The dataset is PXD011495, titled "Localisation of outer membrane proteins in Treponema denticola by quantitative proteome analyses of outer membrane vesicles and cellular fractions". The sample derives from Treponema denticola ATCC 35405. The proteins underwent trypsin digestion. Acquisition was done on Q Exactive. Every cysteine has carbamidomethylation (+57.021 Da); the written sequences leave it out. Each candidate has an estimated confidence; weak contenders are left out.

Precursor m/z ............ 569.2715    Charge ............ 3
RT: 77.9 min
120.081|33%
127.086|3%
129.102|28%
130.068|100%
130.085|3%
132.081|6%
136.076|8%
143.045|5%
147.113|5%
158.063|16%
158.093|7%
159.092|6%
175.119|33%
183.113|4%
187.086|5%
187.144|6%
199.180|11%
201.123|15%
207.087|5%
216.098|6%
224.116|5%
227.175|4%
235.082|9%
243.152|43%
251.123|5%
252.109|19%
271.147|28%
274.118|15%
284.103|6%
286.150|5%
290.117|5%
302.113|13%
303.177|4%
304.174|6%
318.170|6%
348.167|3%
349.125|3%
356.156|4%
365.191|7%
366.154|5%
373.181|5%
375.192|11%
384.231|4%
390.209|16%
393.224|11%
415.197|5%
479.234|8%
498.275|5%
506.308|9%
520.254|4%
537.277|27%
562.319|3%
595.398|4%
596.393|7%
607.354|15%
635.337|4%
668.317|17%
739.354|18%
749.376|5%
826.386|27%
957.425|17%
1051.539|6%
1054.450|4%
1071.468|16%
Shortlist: {"[+26.0157]-MIINHNMSAMFSQR": 0.90}
Bonds covered: 13 of 13
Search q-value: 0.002
Protein match: Flagellin (TDE_1004, Q73NZ6)
Location: 1-14
Species: Treponema denticola
Order not shown by the fragments: none
Fragment annotation:
ion	m/z
y1	175.119
y2	303.177
y3	390.209
y4	537.277
y5	668.317
y6	739.354
y7	826.386
y8	957.425
y9	1071.468
b1	158.063
b2	271.147
b3	384.231
b4	498.275
b5	635.337
b5²⁺	318.170
b6	749.376
b6²⁺	375.192
y1-NH3	158.093
y2-NH3	286.150
y3-NH3	373.181
y4-NH3	520.254
y9-NH3	1054.450
a1	130.068
a2	243.152
internal II-CO	199.180
internal SQ	216.098
internal NH-CO	224.116
internal II	227.175
internal NH	252.109
internal MSA	290.117
internal INH	365.191
internal NHN	366.154
internal INHN	479.234
imm. F	120.081